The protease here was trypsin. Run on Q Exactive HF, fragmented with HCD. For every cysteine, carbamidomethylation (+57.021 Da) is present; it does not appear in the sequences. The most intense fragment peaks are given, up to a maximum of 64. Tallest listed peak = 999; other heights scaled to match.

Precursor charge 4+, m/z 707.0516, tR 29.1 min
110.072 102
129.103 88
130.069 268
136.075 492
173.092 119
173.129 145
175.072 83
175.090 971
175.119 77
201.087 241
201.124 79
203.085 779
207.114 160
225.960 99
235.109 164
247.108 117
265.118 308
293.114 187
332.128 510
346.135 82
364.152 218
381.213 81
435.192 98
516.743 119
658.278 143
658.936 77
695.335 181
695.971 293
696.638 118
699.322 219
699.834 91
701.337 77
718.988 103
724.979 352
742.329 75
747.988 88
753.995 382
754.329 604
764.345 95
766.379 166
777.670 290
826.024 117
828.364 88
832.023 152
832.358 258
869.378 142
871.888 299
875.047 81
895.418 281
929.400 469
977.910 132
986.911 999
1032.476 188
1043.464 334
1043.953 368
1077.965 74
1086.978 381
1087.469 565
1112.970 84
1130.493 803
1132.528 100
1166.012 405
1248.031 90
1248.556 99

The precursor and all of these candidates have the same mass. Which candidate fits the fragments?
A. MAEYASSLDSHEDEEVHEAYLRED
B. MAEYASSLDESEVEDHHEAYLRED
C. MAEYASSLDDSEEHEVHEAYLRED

Choice C (MAEYASSLDDSEEHEVHEAYLRED).

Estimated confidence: 0.99
What each peak is: [(110.072, "immonium H"), (136.075, "immonium Y"), (173.092, "int. AE-CO"), (173.129, "int. SL-CO"), (175.072, "int. SS"), (175.090, "a2"), (201.087, "int. AE"), (201.124, "int. SL"), (203.085, "b2"), (207.114, "int. YA-CO"), (235.109, "int. YA"), (265.118, "int. EY-CO"), (293.114, "int. EY"), (332.128, "b3"), (364.152, "int. AEY"), (516.743, "y8^2"), (658.278, "y16^3"), (695.335, "y5"), (695.971, "y17^3"), (699.322, "y11^2"), (724.979, "y18^3"), (753.995, "y19^3"), (754.329, "y19^3+i"), (766.379, "y6"), (777.670, "y20^3"), (828.364, "y13^2"), (832.023, "y21^3"), (832.358, "y21^3+i"), (871.888, "y14^2"), (875.047, "y22^3"), (895.418, "y7"), (929.400, "y15^2"), (977.910, "y16-H2O^2"), (986.911, "y16^2"), (1032.476, "y8"), (1043.464, "y17^2"), (1077.965, "y18-H2O^2"), (1086.978, "y18^2"), (1130.493, "y19^2"), (1166.012, "y20^2")]